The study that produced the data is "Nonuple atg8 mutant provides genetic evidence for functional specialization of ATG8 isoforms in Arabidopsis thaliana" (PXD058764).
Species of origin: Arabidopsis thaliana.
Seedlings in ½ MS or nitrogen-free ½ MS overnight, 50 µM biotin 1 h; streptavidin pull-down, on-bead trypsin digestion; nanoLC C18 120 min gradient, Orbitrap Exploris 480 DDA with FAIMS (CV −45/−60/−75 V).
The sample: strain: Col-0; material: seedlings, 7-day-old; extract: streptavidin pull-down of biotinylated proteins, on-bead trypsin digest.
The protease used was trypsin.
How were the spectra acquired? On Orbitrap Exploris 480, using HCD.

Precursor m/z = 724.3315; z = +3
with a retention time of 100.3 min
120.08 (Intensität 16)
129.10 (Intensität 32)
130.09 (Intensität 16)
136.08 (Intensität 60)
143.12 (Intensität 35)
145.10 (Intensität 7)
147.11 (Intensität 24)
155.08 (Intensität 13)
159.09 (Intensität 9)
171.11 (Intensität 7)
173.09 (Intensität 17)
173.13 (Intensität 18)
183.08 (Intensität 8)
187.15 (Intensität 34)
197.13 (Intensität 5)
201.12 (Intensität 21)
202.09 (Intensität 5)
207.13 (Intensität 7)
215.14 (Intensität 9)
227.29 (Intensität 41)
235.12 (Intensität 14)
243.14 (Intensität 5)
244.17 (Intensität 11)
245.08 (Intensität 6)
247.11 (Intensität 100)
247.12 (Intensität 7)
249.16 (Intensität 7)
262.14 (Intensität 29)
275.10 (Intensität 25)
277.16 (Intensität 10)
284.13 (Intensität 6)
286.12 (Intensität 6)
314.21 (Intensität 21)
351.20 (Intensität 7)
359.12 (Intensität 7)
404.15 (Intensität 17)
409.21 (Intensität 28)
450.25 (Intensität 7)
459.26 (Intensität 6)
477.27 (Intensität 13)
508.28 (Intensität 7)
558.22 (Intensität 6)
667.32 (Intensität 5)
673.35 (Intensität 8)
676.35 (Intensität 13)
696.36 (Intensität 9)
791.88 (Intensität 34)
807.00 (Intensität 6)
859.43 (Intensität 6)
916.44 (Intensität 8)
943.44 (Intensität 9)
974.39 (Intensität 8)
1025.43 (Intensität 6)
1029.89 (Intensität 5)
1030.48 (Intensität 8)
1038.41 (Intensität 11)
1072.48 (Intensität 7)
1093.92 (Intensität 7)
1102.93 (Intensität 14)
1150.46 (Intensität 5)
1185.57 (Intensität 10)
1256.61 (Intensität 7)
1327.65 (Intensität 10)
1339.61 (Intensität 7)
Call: GIDENWEAALEH[Oxidation]NPEGFAR (40%)
Observed mass: 2169.973 Da
Ions assigned: Imm-F at 120.08; a2 at 143.12; Imm-W at 159.09; b2 at 171.11; y4 at 450.25; y6 at 676.35; y8 at 943.44; y9 at 1072.48; y10 at 1185.57; y11 at 1256.61; y12 at 1327.65